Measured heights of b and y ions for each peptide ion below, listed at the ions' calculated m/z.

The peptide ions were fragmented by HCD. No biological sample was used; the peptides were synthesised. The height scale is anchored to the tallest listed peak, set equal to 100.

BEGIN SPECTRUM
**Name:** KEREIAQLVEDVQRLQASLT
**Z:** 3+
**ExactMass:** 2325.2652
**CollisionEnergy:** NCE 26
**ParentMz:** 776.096
(968.5342 100) [b16++]
(968.5524 100) [b8]
(1047.5687 88) [b18++]
(534.3140 71) [b9++]
(1004.0527 69) [b17++]
(904.5049 66) [b15++]
(484.7798 54) [b8++]
(656.3488 42) [b11++]
(233.1496 38) [y2]
(1104.1107 35) [b19++]
(120.0655 28) [y1]
(705.8830 25) [b12++]
(598.8353 23) [b10++]
(847.9628 21) [b14++]
(916.5211 20) [y8]
(1259.6591 18) [y11]
(769.9123 14) [b13++]
(1130.6165 13) [y10]
(630.3331 13) [y11++]
(736.4094 12) [y13++]
(632.3614 11) [y6]
(1015.5895 9) [y9]
(788.4625 9) [y7]
(1067.6207 9) [b9]
(391.2187 9) [y4]
(428.2378 8) [b7++]
(855.4683 8) [b7]
(519.2773 7) [y5]
(727.4097 6) [b6]
(320.1816 6) [y3]
END SPECTRUM

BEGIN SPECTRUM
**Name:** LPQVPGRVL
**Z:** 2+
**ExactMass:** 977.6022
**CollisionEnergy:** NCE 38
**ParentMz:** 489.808
(541.3456 100) [y5]
(640.4141 37) [y6]
(768.4727 28) [y7]
(865.5254 8) [y8]
(339.2027 5) [b3]
(433.2664 5) [y8++]
(211.1441 4) [b2]
(271.1765 4) [y5++]
(444.2929 3) [y4]
(438.2711 2) [b4]
(132.1019 1) [y1]
(387.2714 1) [y3]
(231.1703 1) [y2]
END SPECTRUM

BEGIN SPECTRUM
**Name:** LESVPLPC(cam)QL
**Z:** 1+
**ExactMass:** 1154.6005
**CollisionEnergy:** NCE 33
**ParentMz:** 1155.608
(517.2439 100) [y4]
(727.3807 16) [y6]
(420.1911 14) [y3]
(243.1339 12) [b2]
(260.1605 10) [y2]
(330.1660 6) [b3]
(630.3279 6) [y5]
(826.4492 1) [y7]
(526.2871 1) [b5]
(429.2344 1) [b4]
END SPECTRUM

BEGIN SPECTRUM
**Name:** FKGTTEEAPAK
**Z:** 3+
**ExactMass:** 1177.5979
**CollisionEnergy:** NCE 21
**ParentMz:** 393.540
(315.2027 100) [y3]
(515.2824 99) [y5]
(386.2398 72) [y4]
(516.2720 38) [y10++]
(664.3301 30) [b6]
(644.3250 27) [y6]
(332.6687 24) [b6++]
(147.1128 20) [y1]
(397.1900 20) [b7++]
(535.2875 19) [b5]
(793.3727 15) [b7]
(158.1050 14) [y3++]
(218.1499 13) [y2]
(373.1900 11) [y7++]
(276.1707 9) [b2]
(193.6235 9) [y4++]
(258.1448 8) [y5++]
(322.6661 6) [y6++]
(434.2398 5) [b4]
(864.4098 5) [b8]
END SPECTRUM

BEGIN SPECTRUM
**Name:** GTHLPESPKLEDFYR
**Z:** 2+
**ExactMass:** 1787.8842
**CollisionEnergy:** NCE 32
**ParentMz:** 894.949
(1380.6794 100) [y11]
(296.1353 78) [b3]
(409.2194 31) [b4]
(485.2507 11) [y3]
(690.8433 9) [y11++]
(1154.5841 8) [y9]
(1067.5520 8) [y8]
(1493.7634 7) [y12]
(747.3854 5) [y12++]
(175.1190 4) [y1]
(815.9149 4) [y13++]
(1283.6266 3) [y10]
(600.2776 3) [y4]
(842.4043 2) [y6]
(722.3468 1) [b7]
(729.3203 1) [y5]
(635.3148 1) [b6]
(642.3170 1) [y10++]
(506.2722 1) [b5]
(577.7957 1) [y9++]
(534.2797 1) [y8++]
(1304.6481 1) [b12]
END SPECTRUM

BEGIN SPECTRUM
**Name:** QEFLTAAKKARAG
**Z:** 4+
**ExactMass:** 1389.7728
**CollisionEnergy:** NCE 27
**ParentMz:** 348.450
(437.2669 100) [y9++]
(386.7430 82) [y8++]
(502.3096 49) [y5]
(351.2245 38) [y7++]
(374.2146 31) [y4]
(405.1768 30) [b3]
(315.7059 25) [y6++]
(493.8089 20) [y10++]
(630.4045 16) [y6]
(258.1085 15) [b2]
(701.4417 15) [y7]
(291.8470 7) [y9+++]
(258.1645 6) [y8+++]
(772.4788 6) [y8]
(567.3431 6) [y11++]
(518.2609 5) [b4]
(303.1775 4) [y3]
(415.5752 3) [b11+++]
(251.6584 2) [y5++]
(147.0764 2) [y2]
END SPECTRUM